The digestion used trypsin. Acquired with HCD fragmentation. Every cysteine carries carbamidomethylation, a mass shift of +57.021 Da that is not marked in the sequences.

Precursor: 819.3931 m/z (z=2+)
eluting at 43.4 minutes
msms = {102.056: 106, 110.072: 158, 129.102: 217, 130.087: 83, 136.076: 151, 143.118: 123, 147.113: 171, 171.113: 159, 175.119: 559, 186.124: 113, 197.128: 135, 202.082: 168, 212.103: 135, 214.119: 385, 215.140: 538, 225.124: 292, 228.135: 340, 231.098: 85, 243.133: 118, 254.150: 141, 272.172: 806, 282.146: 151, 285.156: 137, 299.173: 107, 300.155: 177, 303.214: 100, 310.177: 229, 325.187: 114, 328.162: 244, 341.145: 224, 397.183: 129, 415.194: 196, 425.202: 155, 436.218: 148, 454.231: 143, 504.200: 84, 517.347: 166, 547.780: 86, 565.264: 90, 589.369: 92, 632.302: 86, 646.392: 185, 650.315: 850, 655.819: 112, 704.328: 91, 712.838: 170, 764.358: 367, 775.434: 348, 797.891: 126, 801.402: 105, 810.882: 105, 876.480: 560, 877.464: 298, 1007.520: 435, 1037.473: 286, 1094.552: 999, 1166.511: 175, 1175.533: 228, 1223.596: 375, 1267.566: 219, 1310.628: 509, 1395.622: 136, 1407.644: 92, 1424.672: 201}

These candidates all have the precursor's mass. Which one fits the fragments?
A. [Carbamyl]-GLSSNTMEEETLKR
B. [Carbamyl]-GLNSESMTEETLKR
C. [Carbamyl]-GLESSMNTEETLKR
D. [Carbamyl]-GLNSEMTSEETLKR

Candidate B. b and y ions that find a matching peak: 8 for A, 17 for B, 9 for C and 15 for D.

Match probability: 99%
Fragment assignments:
E immonium	102.056
y1	175.119
a2	186.124
TL-18 internal	197.128
NS internal	202.082
b2	214.119
TL internal	215.140
LN internal	228.135
TE internal	231.098
y2	303.214
b3	328.162
b4-18	397.183
b4	415.194
y4	517.347
y9^2+	547.780
y5	646.392
y11^2+	655.819
y12-17^2+	704.328
y12^2+	712.838
y6	775.434
p-17^2+	810.882
y7	876.480
y8	1007.520
y9	1094.552
y10	1223.596
y11	1310.628
y12-17	1407.644
y12	1424.672